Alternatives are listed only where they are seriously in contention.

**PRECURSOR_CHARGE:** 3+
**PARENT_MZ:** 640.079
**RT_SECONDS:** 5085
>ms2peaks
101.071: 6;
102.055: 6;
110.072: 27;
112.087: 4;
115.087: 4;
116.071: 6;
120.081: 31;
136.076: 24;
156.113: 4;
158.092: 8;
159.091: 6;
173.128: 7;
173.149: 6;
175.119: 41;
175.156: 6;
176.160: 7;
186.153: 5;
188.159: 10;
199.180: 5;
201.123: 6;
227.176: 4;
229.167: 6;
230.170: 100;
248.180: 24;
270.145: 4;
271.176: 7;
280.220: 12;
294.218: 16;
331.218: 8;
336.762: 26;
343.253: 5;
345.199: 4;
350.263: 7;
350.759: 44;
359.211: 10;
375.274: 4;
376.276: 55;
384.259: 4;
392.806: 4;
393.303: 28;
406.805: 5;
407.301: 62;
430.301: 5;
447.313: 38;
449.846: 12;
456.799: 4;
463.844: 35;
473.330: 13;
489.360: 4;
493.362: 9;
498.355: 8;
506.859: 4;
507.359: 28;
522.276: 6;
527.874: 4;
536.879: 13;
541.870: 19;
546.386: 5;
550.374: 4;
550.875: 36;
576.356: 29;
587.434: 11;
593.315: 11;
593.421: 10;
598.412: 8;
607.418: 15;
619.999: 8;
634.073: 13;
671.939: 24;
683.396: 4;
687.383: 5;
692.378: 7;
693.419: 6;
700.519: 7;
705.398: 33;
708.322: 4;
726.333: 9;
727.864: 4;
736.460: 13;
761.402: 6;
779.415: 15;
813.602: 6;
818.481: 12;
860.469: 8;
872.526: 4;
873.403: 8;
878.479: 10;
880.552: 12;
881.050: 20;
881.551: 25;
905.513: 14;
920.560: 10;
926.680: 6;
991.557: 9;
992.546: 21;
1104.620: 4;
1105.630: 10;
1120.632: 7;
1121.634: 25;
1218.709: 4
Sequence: (+229.16)-K(+229.16)LLLSSLEEAK(+229.16)
Probability: 0.99
Modifications: a TMT 6/10/11-plex tag on the N-terminus, a TMT 6/10/11-plex tag on K1 and a TMT 6/10/11-plex tag on K11
Chemical formula: C79[13C]12H159N16[15N]3O24
Monoisotopic mass: 1917.2119 Da
Intensity explained: 50%
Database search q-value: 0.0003
Stretches of unproven order: none
Fragment matches:
m/z 102.055: immonium E
m/z 173.128: int(LS-28)
m/z 199.180: int(LL-28)
m/z 201.123: int(LS)
m/z 227.176: int(LL)
m/z 230.170: tag ion
m/z 294.218: b1(2+)
m/z 350.759: b2(2+)
m/z 376.276: y1
m/z 407.301: b3(2+)
m/z 447.313: y2
m/z 463.844: b4(2+)
m/z 498.355: b5-18(2+)
m/z 507.359: b5(2+)
m/z 541.870: b6-18(2+)
m/z 550.875: b6(2+)
m/z 576.356: y3
m/z 598.412: b7-18(2+)
m/z 607.418: b7(2+)
m/z 634.073: p-18(3+)
m/z 671.939: b8(2+)
m/z 687.383: y4-18
m/z 705.398: y4
m/z 736.460: b9(2+)
m/z 813.602: b3
m/z 818.481: y5
m/z 905.513: y6
m/z 926.680: b4
m/z 992.546: y7
m/z 1105.630: y8
m/z 1218.709: y9

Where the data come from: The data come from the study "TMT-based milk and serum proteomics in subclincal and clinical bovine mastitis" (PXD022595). The sample analysed here came from Bos taurus. Sample details: material: serum. Peptides were produced with trypsin as the protease. Spectra from Q Exactive.